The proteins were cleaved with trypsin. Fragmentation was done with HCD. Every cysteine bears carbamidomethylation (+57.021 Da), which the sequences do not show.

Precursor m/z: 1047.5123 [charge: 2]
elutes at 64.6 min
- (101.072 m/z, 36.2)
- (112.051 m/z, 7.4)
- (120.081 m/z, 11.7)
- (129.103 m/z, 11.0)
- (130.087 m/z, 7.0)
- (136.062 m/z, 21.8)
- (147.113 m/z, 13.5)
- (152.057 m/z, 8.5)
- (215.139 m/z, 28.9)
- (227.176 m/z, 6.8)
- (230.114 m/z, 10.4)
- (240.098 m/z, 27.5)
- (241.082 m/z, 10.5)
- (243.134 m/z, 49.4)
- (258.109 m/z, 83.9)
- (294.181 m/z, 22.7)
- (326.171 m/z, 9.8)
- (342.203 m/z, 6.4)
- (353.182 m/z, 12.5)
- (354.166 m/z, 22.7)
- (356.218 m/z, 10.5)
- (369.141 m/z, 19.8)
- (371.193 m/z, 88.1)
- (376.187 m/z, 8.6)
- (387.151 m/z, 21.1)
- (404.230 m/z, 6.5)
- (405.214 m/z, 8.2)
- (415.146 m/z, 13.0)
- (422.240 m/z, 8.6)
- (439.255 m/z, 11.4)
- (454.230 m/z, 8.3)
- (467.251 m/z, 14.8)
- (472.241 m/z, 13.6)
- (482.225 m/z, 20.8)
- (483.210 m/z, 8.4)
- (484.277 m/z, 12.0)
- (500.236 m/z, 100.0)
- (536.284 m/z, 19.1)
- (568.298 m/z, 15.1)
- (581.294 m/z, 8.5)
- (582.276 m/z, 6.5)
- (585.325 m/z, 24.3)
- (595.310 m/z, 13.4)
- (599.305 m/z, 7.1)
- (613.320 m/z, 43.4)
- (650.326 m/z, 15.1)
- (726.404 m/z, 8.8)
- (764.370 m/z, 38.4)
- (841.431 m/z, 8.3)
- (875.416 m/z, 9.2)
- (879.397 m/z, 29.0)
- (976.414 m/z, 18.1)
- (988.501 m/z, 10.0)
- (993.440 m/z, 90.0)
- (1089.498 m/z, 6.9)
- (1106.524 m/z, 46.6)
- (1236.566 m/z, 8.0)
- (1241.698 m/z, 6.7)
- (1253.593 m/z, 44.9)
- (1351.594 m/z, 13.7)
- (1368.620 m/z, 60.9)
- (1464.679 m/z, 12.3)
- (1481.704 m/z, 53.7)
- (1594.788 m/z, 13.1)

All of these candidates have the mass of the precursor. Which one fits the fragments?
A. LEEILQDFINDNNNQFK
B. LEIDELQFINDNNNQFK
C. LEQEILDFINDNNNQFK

Option C, LEQEILDFINDNNNQFK.

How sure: 0.99
Matched peaks: y1 = 147.113 | y2 = 294.181 | y3 = 422.240 | y4 = 536.284 | y5 = 650.326 | y6 = 764.370 | y7 = 879.397 | y8 = 993.440 | y9 = 1106.524 | y10 = 1253.593 | y11 = 1368.620 | y12 = 1481.704 | y13 = 1594.788 | b2 = 243.134 | b3 = 371.193 | b4 = 500.236 | b5 = 613.320 | b6 = 726.404 | b7 = 841.431 | b8 = 988.501 | y1-18 = 129.103 | y1-17 = 130.087 | y3-18 = 404.230 | y3-17 = 405.214 | y8-17 = 976.414 | y9-17 = 1089.498 | y10-17 = 1236.566 | y11-17 = 1351.594 | y12-17 = 1464.679 | b3-18 = 353.182 | b3-17 = 354.166 | b4-18 = 482.225 | b4-17 = 483.210 | b5-18 = 595.310 | a2 = 215.139 | a4 = 472.241 | a5 = 585.325 | internal-IL = 227.176 | internal-EQ-28 = 230.114 | internal-EQ-18 = 240.098 | internal-EQ = 258.109 | internal-ILD = 342.203 | internal-EIL = 356.218 | internal-EQE-18 = 369.141 | internal-LDF = 376.187 | internal-EQE = 387.151 | internal-QEIL = 484.277 | Imm-Q = 101.072 | Imm-F = 120.081